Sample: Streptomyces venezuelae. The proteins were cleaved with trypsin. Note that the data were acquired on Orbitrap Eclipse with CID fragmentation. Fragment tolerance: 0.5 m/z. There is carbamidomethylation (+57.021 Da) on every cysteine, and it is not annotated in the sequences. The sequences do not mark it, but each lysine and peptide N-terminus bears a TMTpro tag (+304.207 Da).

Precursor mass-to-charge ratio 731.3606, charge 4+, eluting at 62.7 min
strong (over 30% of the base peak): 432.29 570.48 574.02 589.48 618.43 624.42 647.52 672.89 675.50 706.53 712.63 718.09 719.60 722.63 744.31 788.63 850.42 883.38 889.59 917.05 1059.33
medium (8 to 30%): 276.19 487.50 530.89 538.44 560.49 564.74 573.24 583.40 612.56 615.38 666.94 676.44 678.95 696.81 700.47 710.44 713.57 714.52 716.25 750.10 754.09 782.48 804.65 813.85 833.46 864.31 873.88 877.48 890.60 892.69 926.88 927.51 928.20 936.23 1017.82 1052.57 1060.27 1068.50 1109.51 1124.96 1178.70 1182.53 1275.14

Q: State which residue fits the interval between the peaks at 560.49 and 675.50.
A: Observed 115.01, residue mass 115.03, matched to aspartate (D).

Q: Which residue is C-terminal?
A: Arginine (R).

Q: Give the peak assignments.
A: y2 276.19, y4 432.29, y5 560.49, y6 675.50, y7 788.63, y8 889.59, y9 1052.57, y10++ 570.48, b2 589.48, b8++ 538.44, b9++ 574.02, b10++ 647.52, b12++ 719.60, b14++ 813.85, b15++ 864.31, b16++ 892.69, b17++ 936.23, b18++ 1017.82, b19++ 1068.50, b20++ 1124.96, b21++ 1182.53, y11-H2O 1178.70, b13-H2O++ 754.09, b14-H2O++ 804.65, b19-H2O++ 1059.33, y6 isotope 676.44, y8 isotope 890.60

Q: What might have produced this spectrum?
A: HFVGDGGTAFGSSTTGSYTIDQGVTR [0.99]